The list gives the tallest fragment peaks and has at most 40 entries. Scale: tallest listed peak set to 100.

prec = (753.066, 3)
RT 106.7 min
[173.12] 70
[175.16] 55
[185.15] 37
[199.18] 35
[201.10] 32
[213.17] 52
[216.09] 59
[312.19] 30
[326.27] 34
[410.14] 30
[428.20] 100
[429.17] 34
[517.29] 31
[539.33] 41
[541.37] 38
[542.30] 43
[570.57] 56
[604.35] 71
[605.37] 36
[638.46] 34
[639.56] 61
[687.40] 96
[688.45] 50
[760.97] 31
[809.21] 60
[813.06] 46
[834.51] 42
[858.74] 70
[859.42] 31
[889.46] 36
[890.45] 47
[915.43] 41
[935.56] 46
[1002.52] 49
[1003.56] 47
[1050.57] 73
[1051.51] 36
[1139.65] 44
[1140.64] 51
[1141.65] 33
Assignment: SIGNVVDPVNLVDTFGLDQVR
How sure: 90%
Modifications: none; Formula: C99H161N27O33; Theoretical neutral mass: 2256.1750 Da; Share of listed intensity explained: 32%; Bond coverage: 7 of 20; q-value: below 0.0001; Species: Mycolicibacterium smegmatis
Peaks accounted for:
[173.12] 70 a2
[175.16] 55 y1
[185.15] 37 unassigned
[199.18] 35 unassigned
[201.10] 32 b2
[213.17] 52 unassigned
[216.09] 59 unassigned
[312.19] 30 unassigned
[326.27] 34 unassigned
[410.14] 30 unassigned
[428.20] 100 unassigned
[429.17] 34 unassigned
[517.29] 31 y4
[539.33] 41 unassigned
[541.37] 38 unassigned
[542.30] 43 unassigned
[570.57] 56 unassigned
[604.35] 71 b12^2
[605.37] 36 unassigned
[638.46] 34 unassigned
[639.56] 61 unassigned
[687.40] 96 y6
[688.45] 50 y6 M+1
[760.97] 31 unassigned
[809.21] 60 unassigned
[813.06] 46 unassigned
[834.51] 42 y7
[858.74] 70 unassigned
[859.42] 31 unassigned
[889.46] 36 unassigned
[890.45] 47 unassigned
[915.43] 41 unassigned
[935.56] 46 y8
[1002.52] 49 unassigned
[1003.56] 47 unassigned
[1050.57] 73 y9
[1051.51] 36 y9 M+1
[1139.65] 44 unassigned
[1140.64] 51 unassigned
[1141.65] 33 unassigned

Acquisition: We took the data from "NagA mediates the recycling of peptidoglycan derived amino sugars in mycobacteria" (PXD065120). Sample organism: Mycolicibacterium smegmatis. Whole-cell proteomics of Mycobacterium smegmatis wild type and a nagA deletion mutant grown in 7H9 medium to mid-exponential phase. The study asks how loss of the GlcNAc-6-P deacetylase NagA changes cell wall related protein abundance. Recorded for this sample: material: whole cells; medium: Middlebrook 7H9; time: mid-exponential phase (OD600 0.8); genotype: wild type. Digestion enzyme: trypsin. Data were collected on Orbitrap Fusion. Fragment tolerance: 0.5 m/z.